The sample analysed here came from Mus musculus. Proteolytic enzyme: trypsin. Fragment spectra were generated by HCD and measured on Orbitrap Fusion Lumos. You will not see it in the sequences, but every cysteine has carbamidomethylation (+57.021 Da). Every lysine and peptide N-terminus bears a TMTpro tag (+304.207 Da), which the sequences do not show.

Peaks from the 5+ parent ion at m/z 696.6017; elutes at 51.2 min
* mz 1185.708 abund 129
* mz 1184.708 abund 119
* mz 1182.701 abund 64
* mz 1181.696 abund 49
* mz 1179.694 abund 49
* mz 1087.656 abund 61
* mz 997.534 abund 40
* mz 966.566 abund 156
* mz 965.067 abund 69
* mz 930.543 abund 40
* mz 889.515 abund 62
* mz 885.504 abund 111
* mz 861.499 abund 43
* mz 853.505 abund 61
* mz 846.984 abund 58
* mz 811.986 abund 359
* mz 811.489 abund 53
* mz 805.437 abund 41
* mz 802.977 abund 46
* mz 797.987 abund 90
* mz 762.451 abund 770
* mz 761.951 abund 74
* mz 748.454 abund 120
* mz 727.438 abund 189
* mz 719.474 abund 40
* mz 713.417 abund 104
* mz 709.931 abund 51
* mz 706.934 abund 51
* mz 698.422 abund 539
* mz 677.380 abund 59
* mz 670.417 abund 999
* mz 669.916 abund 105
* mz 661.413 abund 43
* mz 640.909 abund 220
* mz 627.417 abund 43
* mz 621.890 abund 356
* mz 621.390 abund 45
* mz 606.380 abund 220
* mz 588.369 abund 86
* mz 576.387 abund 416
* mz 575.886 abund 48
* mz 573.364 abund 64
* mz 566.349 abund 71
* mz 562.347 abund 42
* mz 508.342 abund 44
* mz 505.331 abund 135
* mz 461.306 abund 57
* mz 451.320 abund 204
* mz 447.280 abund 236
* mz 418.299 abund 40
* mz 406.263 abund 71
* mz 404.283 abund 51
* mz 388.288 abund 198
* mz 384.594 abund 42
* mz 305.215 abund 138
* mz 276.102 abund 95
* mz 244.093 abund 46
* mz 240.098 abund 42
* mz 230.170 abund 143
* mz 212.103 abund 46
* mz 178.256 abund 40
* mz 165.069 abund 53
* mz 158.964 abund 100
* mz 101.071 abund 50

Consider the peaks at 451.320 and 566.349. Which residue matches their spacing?
Taking the difference yields 115.029, in agreement with aspartate (D), residue mass 115.027.

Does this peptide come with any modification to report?
Modified: yes (oxidation on M10).

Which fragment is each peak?
y1 at 451.320 | y2 at 566.349 | y3 at 713.417 | y4^2 at 573.364 | y5^2 at 621.890 | y6^2 at 670.417 | y6^3 at 447.280 | y7^2 at 727.438 | b1 at 406.263 | b2 at 505.331 | b3 at 606.380 | b5^2 at 576.387 | b6^2 at 640.909 | b7^2 at 698.422 | b8^2 at 762.451 | b9^2 at 811.986 | b10^2 at 885.504 | y6-H2O^2 at 661.413 | y9-NH3^2 at 846.984 | b3-H2O at 588.369 | b9-H2O^2 at 802.977 | NP internal at 212.103 | DQ internal at 244.093 | M[+15.9949]Q internal at 276.102 | PPK internal at 627.417 | KED internal at 677.380 | KEDQ internal at 805.437 | PPKFD internal at 889.515 | imm(Q) at 101.071 | whole tag at 305.215

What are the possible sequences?
1) TVTIKEDQVM[+15.9949]QQNPPKFDK (prob. 99%)

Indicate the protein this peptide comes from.
Myosin-6 (Myh6, Q02566), residues 68 to 86.